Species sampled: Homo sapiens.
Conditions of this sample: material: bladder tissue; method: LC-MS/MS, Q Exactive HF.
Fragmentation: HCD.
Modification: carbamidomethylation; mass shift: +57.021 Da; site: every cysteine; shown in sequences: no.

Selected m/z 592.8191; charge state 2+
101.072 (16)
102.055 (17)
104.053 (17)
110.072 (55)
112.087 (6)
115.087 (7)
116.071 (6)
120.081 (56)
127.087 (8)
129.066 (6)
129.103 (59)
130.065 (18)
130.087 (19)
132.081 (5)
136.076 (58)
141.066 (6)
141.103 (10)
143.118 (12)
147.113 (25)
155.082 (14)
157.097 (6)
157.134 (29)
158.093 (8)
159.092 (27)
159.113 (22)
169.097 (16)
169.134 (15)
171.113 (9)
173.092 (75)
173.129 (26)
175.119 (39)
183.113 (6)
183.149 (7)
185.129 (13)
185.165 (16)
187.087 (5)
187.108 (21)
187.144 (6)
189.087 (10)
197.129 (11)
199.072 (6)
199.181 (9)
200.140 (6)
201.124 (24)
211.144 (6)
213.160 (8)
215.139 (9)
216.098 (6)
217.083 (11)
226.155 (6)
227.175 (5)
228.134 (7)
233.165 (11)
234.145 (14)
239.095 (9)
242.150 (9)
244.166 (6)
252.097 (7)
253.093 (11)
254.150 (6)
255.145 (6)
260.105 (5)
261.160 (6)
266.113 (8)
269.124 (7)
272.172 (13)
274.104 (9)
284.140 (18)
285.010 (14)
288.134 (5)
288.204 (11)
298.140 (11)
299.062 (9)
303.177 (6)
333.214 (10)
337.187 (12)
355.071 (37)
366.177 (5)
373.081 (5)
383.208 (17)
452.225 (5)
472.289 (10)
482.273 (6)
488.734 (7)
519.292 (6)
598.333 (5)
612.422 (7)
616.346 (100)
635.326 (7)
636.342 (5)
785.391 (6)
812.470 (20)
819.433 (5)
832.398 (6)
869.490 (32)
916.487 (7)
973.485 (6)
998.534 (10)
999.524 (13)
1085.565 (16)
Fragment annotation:
y1	147.113
y2	234.145
y3	333.214
y4	519.292
y5	616.346
y7	812.470
y8	869.490
y9	998.534
y10	1085.565
b2	187.108
y1-H2O	129.103
y1-NH3	130.087
y5-H2O	598.333
b2-H2O	169.097
b3-H2O	298.140
a2	159.113
int. GPV	254.150
int. SEG	274.104
int. VPW	383.208
int. VPWV	482.273
E immonium	102.055
W immonium	159.092
Proposed sequence: VSEGPVPWVSK
Confidence: firm, 99%
Close rivals: none in contention
Modifications: none
Mass error: -0.1 ppm
From protein: Oxysterol-binding protein-related protein 9 (OSBPL9, Q96SU4)
Residues whose order the peaks leave open: P5-V6